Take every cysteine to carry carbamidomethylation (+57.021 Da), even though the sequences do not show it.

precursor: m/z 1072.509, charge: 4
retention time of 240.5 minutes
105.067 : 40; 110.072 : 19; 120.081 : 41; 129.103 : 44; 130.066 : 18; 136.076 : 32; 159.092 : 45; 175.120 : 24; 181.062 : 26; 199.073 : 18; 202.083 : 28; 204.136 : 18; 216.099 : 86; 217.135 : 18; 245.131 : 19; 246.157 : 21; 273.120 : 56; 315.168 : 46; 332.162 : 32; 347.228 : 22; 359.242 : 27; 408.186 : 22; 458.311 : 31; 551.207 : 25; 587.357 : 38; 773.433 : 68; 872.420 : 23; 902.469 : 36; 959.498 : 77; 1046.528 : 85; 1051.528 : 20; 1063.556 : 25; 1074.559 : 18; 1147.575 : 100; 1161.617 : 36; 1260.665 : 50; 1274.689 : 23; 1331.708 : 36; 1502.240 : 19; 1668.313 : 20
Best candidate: SQGYDWSEPFSPGEDEFKCPIKEEIALTSGEWEVLAR
Certainty: probable, 90%
Explained intensity: 69%; Bonds covered: 16 of 36; Taxon: Homo sapiens; Observed mass: 4286.007 Da; Residues the ladder does not order: S1-Q2, Y4-D5, W6-S11, P12-I25
Peak labels: 120.081 immonium F, 136.076 immonium Y, 159.092 immonium W, 175.120 y1, 199.073 b2-NH3, 216.099 b2, 217.135 PF-CO internal, 245.131 PF internal, 246.157 y2, 273.120 b3, 332.162 PFS internal, 359.242 y3, 458.311 y4, 551.207 b5, 587.357 y5, 773.433 y6, 902.469 y7, 959.498 y8, 1046.528 y9, 1147.575 y10, 1260.665 y11, 1331.708 y12, 1502.240 y26++

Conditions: Sample species: Homo sapiens. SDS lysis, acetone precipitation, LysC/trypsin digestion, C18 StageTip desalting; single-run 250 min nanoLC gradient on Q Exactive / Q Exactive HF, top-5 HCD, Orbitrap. Sample details: material: cell line; strain: OVCA433. Enzyme used for proteolysis: trypsin. The data were collected using HCD fragmentation.